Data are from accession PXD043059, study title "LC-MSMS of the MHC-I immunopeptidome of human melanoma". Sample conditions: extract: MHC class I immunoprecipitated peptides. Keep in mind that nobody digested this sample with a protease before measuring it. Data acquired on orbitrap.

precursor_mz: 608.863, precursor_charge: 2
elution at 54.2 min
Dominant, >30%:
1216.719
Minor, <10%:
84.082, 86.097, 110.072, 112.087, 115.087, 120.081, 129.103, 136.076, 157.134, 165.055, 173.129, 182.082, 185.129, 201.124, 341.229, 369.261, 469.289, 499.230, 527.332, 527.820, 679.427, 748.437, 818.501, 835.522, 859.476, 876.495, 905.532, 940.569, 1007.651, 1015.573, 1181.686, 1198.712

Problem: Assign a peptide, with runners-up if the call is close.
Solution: ALRQPIRSLY
Assignment confidence: confident, 99%
Next best: -

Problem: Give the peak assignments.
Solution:
Imm-L/I: 86.097
Imm-R-NH3: 112.087
Imm-Y: 136.076
a2: 157.134
y1: 182.082
b2: 185.129
b3: 341.229
b4: 469.289
b6: 679.427
y6: 748.437
b7-NH3: 818.501
b7: 835.522
y7-NH3: 859.476
y7: 876.495
b8-NH3: 905.532
y8-NH3: 1015.573
precursor: 1216.719

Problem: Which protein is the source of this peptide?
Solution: KICSTOR complex protein SZT2 (SZT2, Q5T011), residues 476 to 485.

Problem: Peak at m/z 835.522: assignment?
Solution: The m/z 835.522 peak is b7, meaning the first 7 residues (ALRQPIR), charge 1+.